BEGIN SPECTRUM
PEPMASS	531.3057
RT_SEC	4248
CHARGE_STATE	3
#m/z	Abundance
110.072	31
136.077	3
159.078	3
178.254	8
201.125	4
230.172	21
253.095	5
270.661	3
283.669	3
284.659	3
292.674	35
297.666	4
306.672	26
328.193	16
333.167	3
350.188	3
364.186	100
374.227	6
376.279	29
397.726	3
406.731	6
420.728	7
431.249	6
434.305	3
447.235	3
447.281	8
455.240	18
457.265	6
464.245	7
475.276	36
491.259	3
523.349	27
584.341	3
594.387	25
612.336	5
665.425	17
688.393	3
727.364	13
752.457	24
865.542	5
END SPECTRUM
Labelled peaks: imm(H) (110.072); int GT (159.078); int LS (201.125); whole tag (230.172); int HD (253.095); b4-H2O^2 (297.666); b4^2 (306.672); b5^2 (364.186); b2 (374.227); y1 (376.279); b6^2 (420.728); a3 (447.281); b7-H2O^2 (455.240); b3-H2O (457.265); b7^2 (464.245); b3 (475.276); y2 (523.349); a4 (584.341); y3 (594.387); b4 (612.336); y4 (665.425); b5 (727.364); y5 (752.457); y6 (865.542)
Possible peptides:
1. [TMT6plex]-SGTHDLSAAFK[TMT6plex] - 99%
Modifications: a TMT 6/10/11-plex tag on the N-terminus and a TMT 6/10/11-plex tag on K11; Formula: C65[13C]8H116N16[15N]2O21; Mass error: +11.4 ppm; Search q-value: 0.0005; From protein: Diguanylate cyclase (Dhaf_0502, B8FU20); Residues: 376-386; Organism: Desulfitobacterium hafniense

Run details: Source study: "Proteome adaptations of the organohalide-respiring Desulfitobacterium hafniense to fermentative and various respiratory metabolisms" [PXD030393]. The sample was taken from Desulfitobacterium hafniense DCB-2. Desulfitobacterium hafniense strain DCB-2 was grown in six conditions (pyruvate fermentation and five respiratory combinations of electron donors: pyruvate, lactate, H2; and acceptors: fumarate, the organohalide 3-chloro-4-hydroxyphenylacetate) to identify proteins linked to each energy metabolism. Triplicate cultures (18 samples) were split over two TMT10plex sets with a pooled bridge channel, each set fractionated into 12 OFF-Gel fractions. Sample conditions: strain: DCB-2; material: cells; extract: OFF-Gel peptide fraction; fraction: 09. Digestion was done with trypsin. Measured on Orbitrap Fusion Lumos (HCD).